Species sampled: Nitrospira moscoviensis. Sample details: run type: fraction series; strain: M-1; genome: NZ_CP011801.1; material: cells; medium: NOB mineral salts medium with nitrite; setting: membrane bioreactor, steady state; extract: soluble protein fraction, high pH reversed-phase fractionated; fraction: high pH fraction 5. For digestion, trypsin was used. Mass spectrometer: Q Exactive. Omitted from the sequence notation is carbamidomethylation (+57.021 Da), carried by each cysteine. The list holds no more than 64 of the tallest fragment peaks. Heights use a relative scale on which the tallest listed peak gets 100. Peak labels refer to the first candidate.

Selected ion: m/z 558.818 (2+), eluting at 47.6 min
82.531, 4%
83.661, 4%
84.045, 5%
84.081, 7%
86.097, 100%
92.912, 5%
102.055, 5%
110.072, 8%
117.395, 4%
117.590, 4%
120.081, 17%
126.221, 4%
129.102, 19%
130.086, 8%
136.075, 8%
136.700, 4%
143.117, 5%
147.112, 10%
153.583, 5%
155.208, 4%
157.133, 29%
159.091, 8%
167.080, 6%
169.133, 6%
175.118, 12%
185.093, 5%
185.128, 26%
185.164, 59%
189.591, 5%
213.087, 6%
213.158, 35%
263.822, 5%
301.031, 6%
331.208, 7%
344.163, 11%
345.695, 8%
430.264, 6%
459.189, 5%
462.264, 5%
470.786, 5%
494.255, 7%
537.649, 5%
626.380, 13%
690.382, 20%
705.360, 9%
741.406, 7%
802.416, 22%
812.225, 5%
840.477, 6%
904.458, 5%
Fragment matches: 147.112 [y(1)], 690.382 [y(6)], 345.695 [y(6)^2+], 213.158 [b(2)], 129.102 [y(1)-H2O], 130.086 [y(1)-NH3], 430.264 [y(4)-CH4SO], 626.380 [y(6)-CH4SO], 741.406 [y(7)-CH4SO], 840.477 [y(8)-CH4SO], 185.164 [a(2)], 185.093 [internal-DP-CO], 213.087 [internal-DP], 344.163 [internal-PVM[Oxidation]], 459.189 [internal-DPVM[Oxidation]], 84.081 [immonium K-NH3], 86.097 [immonium L/I]
Peptide: LVVDPVM[Oxidation]ISK
Certainty: highly likely
Mods: oxidation on M7
Chemical formula: C50H89N11O15S
Theoretical neutral mass: 1115.6260 Da
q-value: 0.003
Protein match: hydroxymethylpyrimidine kinase (thiD, A0A0K2G988)